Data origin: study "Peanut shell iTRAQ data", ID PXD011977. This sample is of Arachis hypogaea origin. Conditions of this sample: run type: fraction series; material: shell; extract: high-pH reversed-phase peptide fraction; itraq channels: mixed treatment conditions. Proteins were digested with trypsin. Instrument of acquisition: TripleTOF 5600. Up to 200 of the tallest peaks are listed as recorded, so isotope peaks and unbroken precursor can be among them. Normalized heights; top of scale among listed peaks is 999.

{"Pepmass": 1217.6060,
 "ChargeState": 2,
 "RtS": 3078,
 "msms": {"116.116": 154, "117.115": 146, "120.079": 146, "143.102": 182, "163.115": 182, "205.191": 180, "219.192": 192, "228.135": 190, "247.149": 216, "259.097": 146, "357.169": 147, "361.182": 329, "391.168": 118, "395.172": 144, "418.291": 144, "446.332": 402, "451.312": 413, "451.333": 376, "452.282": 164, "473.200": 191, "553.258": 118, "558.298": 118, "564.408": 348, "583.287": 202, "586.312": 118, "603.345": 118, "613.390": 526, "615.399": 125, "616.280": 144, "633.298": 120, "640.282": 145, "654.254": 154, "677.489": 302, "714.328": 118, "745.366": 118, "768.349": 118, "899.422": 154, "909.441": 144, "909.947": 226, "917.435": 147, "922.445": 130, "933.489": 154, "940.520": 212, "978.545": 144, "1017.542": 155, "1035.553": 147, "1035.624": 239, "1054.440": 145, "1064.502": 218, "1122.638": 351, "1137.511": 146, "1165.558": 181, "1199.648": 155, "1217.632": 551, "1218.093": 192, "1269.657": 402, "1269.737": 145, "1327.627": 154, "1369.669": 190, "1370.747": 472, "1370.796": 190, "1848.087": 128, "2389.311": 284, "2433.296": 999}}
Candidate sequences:
1. VFNLEEGGAFTFSGADDLLK(itraq8) - 0.90
Precursor error: -16.3 ppm; Explained intensity: 29%; Backbone bonds with an ion: 9 of 19; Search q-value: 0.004
Peak assignments: 451.312 y1, 564.408 y2, 677.489 y3, 1122.638 y8, 1370.747 y10, 247.149 b2, 361.182 b3, 917.435 b9, 1064.502 b10, 1165.558 b11, 899.422 b9-H2O, 1217.632 prec++, 116.116 reporter ion, 117.115 reporter ion